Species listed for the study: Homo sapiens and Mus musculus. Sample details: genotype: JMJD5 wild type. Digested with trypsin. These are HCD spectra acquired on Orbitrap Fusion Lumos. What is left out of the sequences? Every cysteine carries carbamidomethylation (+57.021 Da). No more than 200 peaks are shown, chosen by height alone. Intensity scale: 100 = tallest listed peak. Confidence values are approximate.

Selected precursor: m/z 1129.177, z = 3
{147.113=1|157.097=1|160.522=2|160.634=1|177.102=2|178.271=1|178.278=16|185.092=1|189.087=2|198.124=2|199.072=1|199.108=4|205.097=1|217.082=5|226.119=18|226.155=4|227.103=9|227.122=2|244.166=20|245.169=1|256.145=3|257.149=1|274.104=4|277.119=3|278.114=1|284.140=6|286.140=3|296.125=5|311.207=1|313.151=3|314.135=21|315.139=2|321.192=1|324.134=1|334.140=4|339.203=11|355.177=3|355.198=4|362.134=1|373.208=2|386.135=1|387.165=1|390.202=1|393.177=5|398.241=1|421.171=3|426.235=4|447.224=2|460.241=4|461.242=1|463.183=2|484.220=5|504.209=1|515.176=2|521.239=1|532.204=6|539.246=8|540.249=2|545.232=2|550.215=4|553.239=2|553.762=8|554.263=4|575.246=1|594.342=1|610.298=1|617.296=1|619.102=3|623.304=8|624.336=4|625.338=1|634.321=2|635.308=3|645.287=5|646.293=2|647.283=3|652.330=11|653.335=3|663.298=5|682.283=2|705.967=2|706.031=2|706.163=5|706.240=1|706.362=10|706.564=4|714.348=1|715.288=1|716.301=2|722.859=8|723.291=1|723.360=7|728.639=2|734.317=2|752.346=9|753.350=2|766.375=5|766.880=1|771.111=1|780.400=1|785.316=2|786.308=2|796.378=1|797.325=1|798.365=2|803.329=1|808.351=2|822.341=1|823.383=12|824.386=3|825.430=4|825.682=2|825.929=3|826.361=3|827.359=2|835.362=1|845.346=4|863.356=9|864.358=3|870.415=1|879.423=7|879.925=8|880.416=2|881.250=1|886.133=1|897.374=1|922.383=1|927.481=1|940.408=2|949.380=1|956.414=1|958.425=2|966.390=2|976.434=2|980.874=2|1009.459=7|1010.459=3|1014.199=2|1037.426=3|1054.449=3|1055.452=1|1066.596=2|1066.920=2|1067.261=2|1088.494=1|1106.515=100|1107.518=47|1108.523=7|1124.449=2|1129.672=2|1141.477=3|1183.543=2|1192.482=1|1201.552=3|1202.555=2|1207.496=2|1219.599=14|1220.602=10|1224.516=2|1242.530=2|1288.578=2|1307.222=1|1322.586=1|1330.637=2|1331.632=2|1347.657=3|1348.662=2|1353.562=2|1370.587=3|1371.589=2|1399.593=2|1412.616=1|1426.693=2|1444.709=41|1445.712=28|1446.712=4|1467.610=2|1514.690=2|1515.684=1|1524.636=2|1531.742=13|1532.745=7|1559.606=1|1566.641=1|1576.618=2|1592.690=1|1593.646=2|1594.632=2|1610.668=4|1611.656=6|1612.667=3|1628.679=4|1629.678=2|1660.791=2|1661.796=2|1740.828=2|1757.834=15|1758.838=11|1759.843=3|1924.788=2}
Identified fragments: 147.113 (y1), 244.166 (y2), 373.208 (y3), 460.241 (y4), 623.304 (y5), 752.346 (y6), 823.383 (y7), 1009.459 (y8), 1106.515 (y9), 553.762 (y9^2), 1219.599 (y10), 610.298 (y10^2), 1347.657 (y11), 1444.709 (y12), 722.859 (y12^2), 1531.742 (y13), 766.375 (y13^2), 1660.791 (y14), 1757.834 (y15), 879.423 (y15^2), 217.082 (b2), 274.104 (b3), 421.171 (b4), 550.215 (b5), 663.298 (b6), 826.361 (b7), 940.408 (b8), 1054.449 (b9), 1141.477 (b10), 1242.530 (b11), 1370.587 (b12), 1628.679 (b15), 226.155 (y2-18), 355.198 (y3-18), 1330.637 (y11-17), 1426.693 (y12-18), 714.348 (y12-17^2), 870.415 (y15-18^2), 199.072 (b2-18), 532.204 (b5-18), 645.287 (b6-18), 808.351 (b7-18), 1037.426 (b9-17), 1124.449 (b10-17), 1224.516 (b11-18), 1353.562 (b12-17), 1467.610 (b13-17), 1524.636 (b14-17), 1610.668 (b15-18), 1611.656 (b15-17), 1924.788 (b18-17), 189.087 (a2), 393.177 (a4), 635.308 (a6), 798.365 (a7), 157.097 (int SP-28), 177.102 (int GF-28), 185.092 (int SP), 198.124 (int PQ-28), 199.108 (int PE-28), 205.097 (int GF), 226.119 (int PQ), 227.103 (int PE), 256.145 (int PW-28), 277.119 (int FE), 278.114 (int YN), 284.140 (int PW), 296.125 (int SPE-18), 313.151 (int SPQ), 314.135 (int SPE), 334.140 (int EGF), 339.203 (int PQL), 355.177 (int PWA), 387.165 (int WAE), 390.202 (int FEL), 426.235 (int SPQL), 447.224 (int GFEL), 463.183 (int EGFE), 484.220 (int PWAE), 539.246 (int PESPQ), 647.283 (int PWAEY), 652.330 (int PESPQL), 734.317 (int PWAEYS), 227.122 (int PQ 13C), 245.169 (y2 13C), 257.149 (int PW-28 13C), 315.139 (int SPE 13C), 461.242 (y4 13C), 540.249 (int PESPQ 13C), 554.263 (y9^2 13C), 646.293 (b6-18 13C), 653.335 (int PESPQL 13C), 723.360 (y12^2 13C), 753.350 (y6 13C), 766.880 (y13^2 13C), 824.386 (y7 13C), 827.359 (b7 13C), 879.925 (y15^2 13C), 1010.459 (y8 13C), 1055.452 (b9 13C), 1107.518 (y9 13C), 1108.523 (y9 13C2), 1220.602 (y10 13C), 1331.632 (y11-17 13C), 1348.662 (y11 13C), 1371.589 (b12 13C), 1445.712 (y12 13C), 1446.712 (y12 13C2), 1532.745 (y13 13C), 1612.667 (b15-17 13C), 1629.678 (b15 13C), 1661.796 (y14 13C), 1758.838 (y15 13C), 1759.843 (y15 13C2)
Assignment: SEGFELYNNSTQNGSPESPQLPWAEYSEPK, firm
Molecular formula: C149H213N37O54
Backbone bonds with an ion: 26 of 29
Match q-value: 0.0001
Source protein: Afadin (AFDN, P55196)
Protein positions: 1126-1155
Taxon: Homo sapiens
Precursor neutral mass: 3384.509 Da
Order not shown by the fragments: S1-E2, N13-S15